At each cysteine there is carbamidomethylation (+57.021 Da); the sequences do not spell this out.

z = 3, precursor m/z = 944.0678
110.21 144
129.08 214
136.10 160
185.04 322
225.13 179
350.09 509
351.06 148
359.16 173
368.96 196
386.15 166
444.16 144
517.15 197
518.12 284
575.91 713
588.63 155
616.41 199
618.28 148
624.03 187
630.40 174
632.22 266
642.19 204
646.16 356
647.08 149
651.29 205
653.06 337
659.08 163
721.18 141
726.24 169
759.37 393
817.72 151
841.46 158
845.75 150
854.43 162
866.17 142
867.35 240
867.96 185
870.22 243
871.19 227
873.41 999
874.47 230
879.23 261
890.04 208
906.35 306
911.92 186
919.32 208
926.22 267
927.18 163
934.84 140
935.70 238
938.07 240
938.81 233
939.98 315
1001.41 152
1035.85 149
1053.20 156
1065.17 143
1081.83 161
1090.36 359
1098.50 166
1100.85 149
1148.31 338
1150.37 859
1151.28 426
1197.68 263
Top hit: IVHSVDYYNHCEYPYEDEMPNR 0.99
Mass error: +0.6 ppm
Matched intensity: 49%
Cleavages seen: 14 of 21
Observed mass: 2829.182 Da
Explained peaks: 873.41 [y20+++], 1150.37 [y9], 575.91 [y9++], 350.09 [b3], 1151.28 [y9 isotope], 759.37 [b12++], 1090.36 [y16++], 646.16 [y5], 1148.31 [y17++], 185.04 [a2], 906.35 [y21+++], 1197.68 [y18++], 870.22 [y13++], 938.07 [precursor-H2O+++], 651.29 [b6], 517.15 [y4], 386.15 [y3], 136.10 [imm(Y)], 1053.20 [y8], 1035.85 [b16++], 647.08 [y5 isotope], 351.06 [b3 isotope], 110.21 [imm(H)]

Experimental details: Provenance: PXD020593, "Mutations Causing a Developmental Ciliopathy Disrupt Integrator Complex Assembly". Species listed for the study: Drosophila melanogaster and Homo sapiens. Proteins were cut into peptides with trypsin. What were the spectra measured on? Orbitrap Fusion. Fragment masses are of low resolution, good to about 0.5 m/z.